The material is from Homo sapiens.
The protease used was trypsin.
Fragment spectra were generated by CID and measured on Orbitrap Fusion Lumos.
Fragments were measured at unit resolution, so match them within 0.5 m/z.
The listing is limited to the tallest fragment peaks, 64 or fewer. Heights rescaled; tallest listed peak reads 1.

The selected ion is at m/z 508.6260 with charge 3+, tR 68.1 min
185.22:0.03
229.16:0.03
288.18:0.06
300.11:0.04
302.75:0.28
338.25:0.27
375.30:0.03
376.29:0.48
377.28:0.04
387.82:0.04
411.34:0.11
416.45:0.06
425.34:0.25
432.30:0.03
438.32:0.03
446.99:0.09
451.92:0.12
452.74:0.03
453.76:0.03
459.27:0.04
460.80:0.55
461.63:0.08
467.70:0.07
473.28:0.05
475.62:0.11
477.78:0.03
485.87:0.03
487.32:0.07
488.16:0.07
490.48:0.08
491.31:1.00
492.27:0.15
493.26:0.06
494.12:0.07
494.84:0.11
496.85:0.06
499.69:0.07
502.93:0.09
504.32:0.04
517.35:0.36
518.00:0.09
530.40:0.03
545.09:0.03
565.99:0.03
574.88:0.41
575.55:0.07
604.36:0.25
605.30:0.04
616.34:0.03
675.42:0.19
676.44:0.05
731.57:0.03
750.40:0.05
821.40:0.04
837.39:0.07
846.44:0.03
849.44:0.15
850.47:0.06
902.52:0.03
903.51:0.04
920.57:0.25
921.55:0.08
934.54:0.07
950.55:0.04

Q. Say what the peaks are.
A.
m/z 376.29: y1
m/z 491.31: y2
m/z 604.36: y3
m/z 302.75: y3++
m/z 675.42: y4
m/z 338.25: y4++
m/z 387.82: y5++
m/z 750.40: b6
m/z 849.44: b7
m/z 425.34: b7++
m/z 920.57: b8
m/z 460.80: b8++
m/z 517.35: b9++
m/z 574.88: b10++
m/z 473.28: y2-H2O
m/z 902.52: b8-H2O
m/z 451.92: b8-H2O++
m/z 502.93: precursor-H2O+++
m/z 377.28: y1 iso1
m/z 492.27: y2 iso1
m/z 605.30: y3 iso1
m/z 676.44: y4 iso1
m/z 850.47: b7 iso1
m/z 921.55: b8 iso1

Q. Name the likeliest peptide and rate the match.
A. ELHEQLVALDK[TMT6plex]
Confidence: almost certain, 99%
Competing matches: none in contention

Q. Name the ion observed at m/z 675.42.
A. The peak at m/z 675.42 is y4: the last 4 residues (ALDK), charge 1+.